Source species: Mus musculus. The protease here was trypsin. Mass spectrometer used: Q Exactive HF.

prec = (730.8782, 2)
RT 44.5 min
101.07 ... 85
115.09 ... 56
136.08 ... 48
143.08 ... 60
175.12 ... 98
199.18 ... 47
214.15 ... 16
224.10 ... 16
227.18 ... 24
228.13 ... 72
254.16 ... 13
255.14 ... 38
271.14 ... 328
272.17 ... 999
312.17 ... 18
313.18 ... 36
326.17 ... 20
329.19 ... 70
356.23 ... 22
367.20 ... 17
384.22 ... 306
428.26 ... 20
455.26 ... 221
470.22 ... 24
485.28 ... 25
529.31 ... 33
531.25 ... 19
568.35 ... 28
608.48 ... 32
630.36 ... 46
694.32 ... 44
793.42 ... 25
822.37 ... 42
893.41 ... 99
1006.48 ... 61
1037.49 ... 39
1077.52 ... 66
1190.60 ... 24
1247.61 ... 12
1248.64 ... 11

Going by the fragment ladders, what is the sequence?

Precursor (2+) at m/z 730.8782: neutral mass 1459.742 Da.

Take water plus a proton (19.018) as the start and read the y series from the C-terminus:
y1 175.12: +156.10 = R
y2 272.17: +97.05 = P
y ion 531.25: +259.08 = a gap that fits C(+57.02) + V, or M + Q (order open)
y ion 694.32: +163.07 = Y
y ion 822.37: +128.05 = Q
y ion 893.41: +71.04 = A
y ion 1006.48: +113.07 = L/I
y ion 1077.52: +71.04 = A
y ion 1190.60: +113.08 = L/I
MH+ - last y ion: 270.15 = a gap that fits N + R (order open)

b series, read from the N-terminus, starting from a proton (1.007):
b ion 143.08: +142.07 = tentatively A + A
b ion 271.14: +128.06 = Q
b ion 384.22: +113.08 = L/I
b ion 455.26: +71.04 = A
b ion 568.35: +113.09 = L/I

Together the steps give {142.07}QLALAQY{259.08}PR, with each open stretch written as its mass. I and L are not distinguished.

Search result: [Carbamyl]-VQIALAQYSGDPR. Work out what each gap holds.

Gap 142.07 -> [Carbamyl]-V (142.074)
Gap 259.08 -> SGD (259.080)
Calculated mass 1459.742 Da; observed 1459.742 Da.

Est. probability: 90%
Assignments: 175.12 (y1); 272.17 (y2); 531.25 (y5); 694.32 (y6); 822.37 (y7); 893.41 (y8); 1006.48 (y9); 1077.52 (y10); 1190.60 (y11); 143.08 (b1); 271.14 (b2); 384.22 (b3); 455.26 (b4); 568.35 (b5); 254.16 (y2-H2O); 255.14 (y2-NH3); 367.20 (b3-NH3); 115.09 (a1); 356.23 (a3); 313.18 (internal-QIA); 101.07 (imm(Q)); 136.08 (imm(Y))